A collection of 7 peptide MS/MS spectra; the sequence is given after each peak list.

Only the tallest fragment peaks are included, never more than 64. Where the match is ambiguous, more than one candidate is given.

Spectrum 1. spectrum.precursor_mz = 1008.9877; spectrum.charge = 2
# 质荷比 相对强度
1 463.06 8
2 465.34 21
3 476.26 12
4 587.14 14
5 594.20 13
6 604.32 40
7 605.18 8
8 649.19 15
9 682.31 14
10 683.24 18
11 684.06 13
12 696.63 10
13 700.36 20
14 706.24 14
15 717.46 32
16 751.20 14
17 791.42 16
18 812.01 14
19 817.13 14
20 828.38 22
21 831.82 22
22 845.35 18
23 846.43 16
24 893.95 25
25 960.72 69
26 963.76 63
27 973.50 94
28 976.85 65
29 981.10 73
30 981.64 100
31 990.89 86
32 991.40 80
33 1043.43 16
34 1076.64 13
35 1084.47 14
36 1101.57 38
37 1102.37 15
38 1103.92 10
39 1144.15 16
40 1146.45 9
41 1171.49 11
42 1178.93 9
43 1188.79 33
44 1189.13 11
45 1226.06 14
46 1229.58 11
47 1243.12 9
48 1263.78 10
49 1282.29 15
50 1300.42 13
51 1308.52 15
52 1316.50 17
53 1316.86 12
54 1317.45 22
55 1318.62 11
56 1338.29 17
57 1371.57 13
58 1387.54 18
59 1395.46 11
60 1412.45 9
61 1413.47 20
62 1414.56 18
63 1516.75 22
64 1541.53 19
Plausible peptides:
1. QELEEASQQQQLQQNSK isolated at M+1 (confident, 99%)
Share of listed intensity explained: 25%; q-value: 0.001; Organism: Saccharomyces cerevisiae
Labelled peaks:
| m/z | ion |
|---|---|
| 476.26 | y4+ |
| 604.32 | y5+ |
| 717.46 | y6+ |
| 845.35 | y7+ |
| 973.50 | y8+ |
| 1101.57 | y9+ |
| 1229.58 | y10+ |
| 1516.75 | y13+ |
| 700.36 | b6+ |
| 1043.43 | b9+ |
| 1171.49 | b10+ |
| 828.38 | y7-NH3+ |
| 682.31 | b6-H2O+ |
| 683.24 | b6-NH3+ |
| 605.18 | y5+ isotope |
| 1102.37 | y9+ isotope |

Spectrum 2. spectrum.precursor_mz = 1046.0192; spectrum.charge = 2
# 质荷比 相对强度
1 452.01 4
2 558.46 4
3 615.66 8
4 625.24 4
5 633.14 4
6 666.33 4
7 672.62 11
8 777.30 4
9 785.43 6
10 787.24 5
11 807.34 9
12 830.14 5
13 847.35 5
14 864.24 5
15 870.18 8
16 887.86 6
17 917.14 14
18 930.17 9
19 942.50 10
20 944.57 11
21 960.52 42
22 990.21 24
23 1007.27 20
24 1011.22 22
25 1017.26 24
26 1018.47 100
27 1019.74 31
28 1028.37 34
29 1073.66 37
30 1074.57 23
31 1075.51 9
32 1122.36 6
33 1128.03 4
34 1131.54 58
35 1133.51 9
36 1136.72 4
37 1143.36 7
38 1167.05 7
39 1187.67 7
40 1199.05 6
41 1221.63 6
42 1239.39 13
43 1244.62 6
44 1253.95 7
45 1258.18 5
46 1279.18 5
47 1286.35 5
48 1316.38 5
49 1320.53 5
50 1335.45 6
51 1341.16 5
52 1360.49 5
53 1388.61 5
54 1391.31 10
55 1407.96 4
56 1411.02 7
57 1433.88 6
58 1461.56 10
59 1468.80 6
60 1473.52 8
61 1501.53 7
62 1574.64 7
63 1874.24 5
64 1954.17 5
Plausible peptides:
1. EFQIIDTLLPGLQDEVM(+15.99)N (probable, 85%)
Share of listed intensity explained: 38%; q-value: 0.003; Organism: Saccharomyces cerevisiae
Labelled peaks:
| m/z | ion |
|---|---|
| 864.24 | y7+ |
| 1018.47 | y9+ |
| 1131.54 | y10+ |
| 1244.62 | y11+ |
| 960.52 | b8+ |
| 1073.66 | b9+ |
| 1468.80 | b13+ |
| 942.50 | b8-H2O+ |
| 1074.57 | b9+ isotope |

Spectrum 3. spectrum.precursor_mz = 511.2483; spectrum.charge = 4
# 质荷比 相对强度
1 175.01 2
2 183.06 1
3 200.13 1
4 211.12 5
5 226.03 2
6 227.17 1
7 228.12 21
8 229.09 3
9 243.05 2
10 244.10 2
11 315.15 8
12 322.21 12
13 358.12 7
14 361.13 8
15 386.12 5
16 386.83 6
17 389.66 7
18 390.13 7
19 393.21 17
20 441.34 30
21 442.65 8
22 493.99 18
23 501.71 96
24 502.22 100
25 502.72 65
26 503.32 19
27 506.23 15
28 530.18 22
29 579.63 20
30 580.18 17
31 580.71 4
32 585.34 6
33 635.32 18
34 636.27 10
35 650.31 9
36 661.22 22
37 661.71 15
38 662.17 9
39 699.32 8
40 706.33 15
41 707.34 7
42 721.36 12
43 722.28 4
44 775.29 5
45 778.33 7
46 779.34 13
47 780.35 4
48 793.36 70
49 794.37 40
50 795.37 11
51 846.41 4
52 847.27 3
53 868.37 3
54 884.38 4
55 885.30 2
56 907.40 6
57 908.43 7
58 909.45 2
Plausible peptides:
1. KTSLGYAYVNFNDHEAGR (probable, 90%)
Share of listed intensity explained: 16%; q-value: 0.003; Organism: Saccharomyces cerevisiae
Labelled peaks:
| m/z | ion |
|---|---|
| 530.18 | y9++ |
| 579.63 | y10++ |
| 661.22 | y11++ |
| 441.34 | y11+++ |
| 778.33 | y13++ |
| 650.31 | b6+ |
| 721.36 | b7+ |
| 884.38 | b8+ |
| 722.28 | b7+ isotope |
| 885.30 | b8+ isotope |

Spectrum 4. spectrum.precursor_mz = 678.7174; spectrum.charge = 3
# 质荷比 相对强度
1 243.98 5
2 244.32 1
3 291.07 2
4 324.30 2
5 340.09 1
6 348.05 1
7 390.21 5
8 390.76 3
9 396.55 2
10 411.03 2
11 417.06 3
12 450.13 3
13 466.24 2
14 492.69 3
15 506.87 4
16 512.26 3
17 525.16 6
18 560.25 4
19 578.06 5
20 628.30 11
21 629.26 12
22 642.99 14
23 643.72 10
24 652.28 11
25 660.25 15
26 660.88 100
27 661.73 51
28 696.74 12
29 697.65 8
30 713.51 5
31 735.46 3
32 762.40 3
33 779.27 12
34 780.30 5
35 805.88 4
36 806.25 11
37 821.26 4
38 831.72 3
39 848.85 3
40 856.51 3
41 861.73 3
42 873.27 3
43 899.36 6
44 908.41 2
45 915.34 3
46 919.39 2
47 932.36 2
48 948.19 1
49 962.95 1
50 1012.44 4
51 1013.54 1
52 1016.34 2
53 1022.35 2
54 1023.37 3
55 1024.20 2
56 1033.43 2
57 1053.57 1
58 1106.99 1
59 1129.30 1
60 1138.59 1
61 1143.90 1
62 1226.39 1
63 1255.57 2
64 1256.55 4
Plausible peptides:
1. IGLQIVQFINEPSAALLAH (probable, 85%)
Share of listed intensity explained: 18%; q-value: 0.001; Organism: Saccharomyces cerevisiae
Labelled peaks:
| m/z | ion |
|---|---|
| 779.27 | y8+ |
| 390.21 | y8++ |
| 1022.35 | y10+ |
| 525.16 | b5+ |
| 899.36 | b8+ |
| 1012.44 | b9+ |
| 506.87 | b9++ |
| 1255.57 | b11+ |
| 628.30 | b11++ |
| 696.74 | y13-H2O++ |
| 780.30 | y8+ isotope |
| 1013.54 | b9+ isotope |

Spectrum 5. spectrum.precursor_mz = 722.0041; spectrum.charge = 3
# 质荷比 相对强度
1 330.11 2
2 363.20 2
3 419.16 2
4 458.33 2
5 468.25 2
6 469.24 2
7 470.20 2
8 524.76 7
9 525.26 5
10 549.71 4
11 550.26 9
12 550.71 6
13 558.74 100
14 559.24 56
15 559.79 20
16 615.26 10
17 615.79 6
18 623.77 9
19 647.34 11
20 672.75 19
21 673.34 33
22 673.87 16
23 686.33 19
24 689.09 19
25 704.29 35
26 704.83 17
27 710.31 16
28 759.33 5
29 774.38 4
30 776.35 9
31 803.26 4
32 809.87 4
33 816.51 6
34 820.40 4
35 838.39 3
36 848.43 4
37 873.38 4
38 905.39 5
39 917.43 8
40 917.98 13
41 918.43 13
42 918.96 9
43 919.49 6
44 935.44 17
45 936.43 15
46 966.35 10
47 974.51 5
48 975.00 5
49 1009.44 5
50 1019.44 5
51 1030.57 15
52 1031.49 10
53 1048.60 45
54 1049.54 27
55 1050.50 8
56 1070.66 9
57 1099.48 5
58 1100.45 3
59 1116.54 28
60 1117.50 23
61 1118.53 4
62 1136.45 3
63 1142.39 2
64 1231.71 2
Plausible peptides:
1. EKFACQIDIPNEENNNASK (confident, 99%)
Share of listed intensity explained: 50%; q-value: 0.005; Organism: Saccharomyces cerevisiae
Labelled peaks:
| m/z | ion |
|---|---|
| 419.16 | y4+ |
| 647.34 | y6+ |
| 776.35 | y7+ |
| 905.39 | y8+ |
| 1019.44 | y9+ |
| 1116.54 | y10+ |
| 558.74 | y10++ |
| 615.26 | y11++ |
| 672.75 | y12++ |
| 820.40 | b7+ |
| 935.44 | b8+ |
| 468.25 | b8++ |
| 1048.60 | b9+ |
| 524.76 | b9++ |
| 816.51 | b14++ |
| 873.38 | b15++ |
| 966.35 | b17++ |
| 1099.48 | y10-NH3+ |
| 917.43 | b8-H2O+ |
| 918.43 | b8-NH3+ |
| 1030.57 | b9-H2O+ |
| 1031.49 | b9-H2O+ isotope |
| 1049.54 | b9+ isotope |
| 1100.45 | y10-NH3+ isotope |
| 1117.50 | y10+ isotope |

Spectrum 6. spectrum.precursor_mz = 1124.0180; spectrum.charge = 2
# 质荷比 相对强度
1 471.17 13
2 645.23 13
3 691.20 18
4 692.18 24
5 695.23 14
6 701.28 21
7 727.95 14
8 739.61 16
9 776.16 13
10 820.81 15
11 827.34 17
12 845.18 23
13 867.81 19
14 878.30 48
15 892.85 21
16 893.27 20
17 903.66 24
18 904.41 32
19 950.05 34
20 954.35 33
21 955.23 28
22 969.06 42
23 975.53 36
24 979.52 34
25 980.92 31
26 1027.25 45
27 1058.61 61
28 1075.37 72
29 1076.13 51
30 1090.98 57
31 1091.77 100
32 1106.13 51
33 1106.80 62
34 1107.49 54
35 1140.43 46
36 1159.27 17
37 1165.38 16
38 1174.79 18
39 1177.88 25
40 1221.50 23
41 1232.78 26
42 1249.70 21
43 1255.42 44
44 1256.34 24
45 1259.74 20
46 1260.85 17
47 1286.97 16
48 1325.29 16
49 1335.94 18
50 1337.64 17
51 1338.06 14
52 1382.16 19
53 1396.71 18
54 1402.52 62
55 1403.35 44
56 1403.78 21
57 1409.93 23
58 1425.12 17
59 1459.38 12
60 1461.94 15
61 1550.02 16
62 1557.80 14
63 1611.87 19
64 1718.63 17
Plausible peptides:
1. TTVEVDSLFDGEDFESSLTR (probable, 90%)
Share of listed intensity explained: 20%; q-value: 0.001
Labelled peaks:
| m/z | ion |
|---|---|
| 692.18 | y6+ |
| 954.35 | y8+ |
| 1140.43 | y10+ |
| 1255.42 | y11+ |
| 1402.52 | y12+ |
| 645.23 | b6+ |
| 1107.49 | b10+ |
| 827.34 | b8-H2O+ |
| 1256.34 | y11+ isotope |
| 1403.35 | y12+ isotope |

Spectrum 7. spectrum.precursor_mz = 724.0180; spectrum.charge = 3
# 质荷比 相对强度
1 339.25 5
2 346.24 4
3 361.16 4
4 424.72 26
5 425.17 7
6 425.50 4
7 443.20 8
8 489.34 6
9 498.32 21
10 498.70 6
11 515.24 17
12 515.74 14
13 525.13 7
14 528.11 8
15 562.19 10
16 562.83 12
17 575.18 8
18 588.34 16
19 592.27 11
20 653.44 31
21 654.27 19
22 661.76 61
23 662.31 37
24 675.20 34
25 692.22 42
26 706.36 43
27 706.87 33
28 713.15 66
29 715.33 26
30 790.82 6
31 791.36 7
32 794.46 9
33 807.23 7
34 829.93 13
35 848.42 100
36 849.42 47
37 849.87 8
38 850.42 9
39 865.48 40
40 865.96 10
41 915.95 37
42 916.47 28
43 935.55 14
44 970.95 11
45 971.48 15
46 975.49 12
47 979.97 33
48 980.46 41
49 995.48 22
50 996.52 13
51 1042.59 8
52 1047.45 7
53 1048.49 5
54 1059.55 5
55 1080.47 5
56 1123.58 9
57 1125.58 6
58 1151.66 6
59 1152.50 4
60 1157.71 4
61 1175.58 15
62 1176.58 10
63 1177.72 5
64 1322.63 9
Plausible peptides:
1. TTVSDNQTTVQFPVYQGER (probable, 90%)
Share of listed intensity explained: 39%; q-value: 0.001; Organism: Saccharomyces cerevisiae
Labelled peaks:
| m/z | ion |
|---|---|
| 361.16 | y3+ |
| 489.34 | y4+ |
| 848.42 | y7+ |
| 995.48 | y8+ |
| 498.32 | y8++ |
| 1123.58 | y9+ |
| 562.19 | y9++ |
| 713.15 | y12++ |
| 1047.45 | b10+ |
| 1175.58 | b11+ |
| 588.34 | b11++ |
| 1322.63 | b12+ |
| 661.76 | b12++ |
| 975.49 | y17-H2O++ |
| 515.24 | b10-H2O++ |
| 849.42 | y7+ isotope |
| 996.52 | y8+ isotope |
| 1048.49 | b10+ isotope |
| 1176.58 | b11+ isotope |

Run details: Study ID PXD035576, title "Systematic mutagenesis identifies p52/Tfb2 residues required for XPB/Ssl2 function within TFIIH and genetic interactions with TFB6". Taxon: Saccharomyces cerevisiae. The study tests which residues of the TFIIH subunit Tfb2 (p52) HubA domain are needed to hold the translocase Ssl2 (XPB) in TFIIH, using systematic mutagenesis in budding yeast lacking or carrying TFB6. The peptides come from proteins digested with trypsin. MS used: Orbitrap Eclipse. Expect fragment mass errors of up to 0.5 m/z.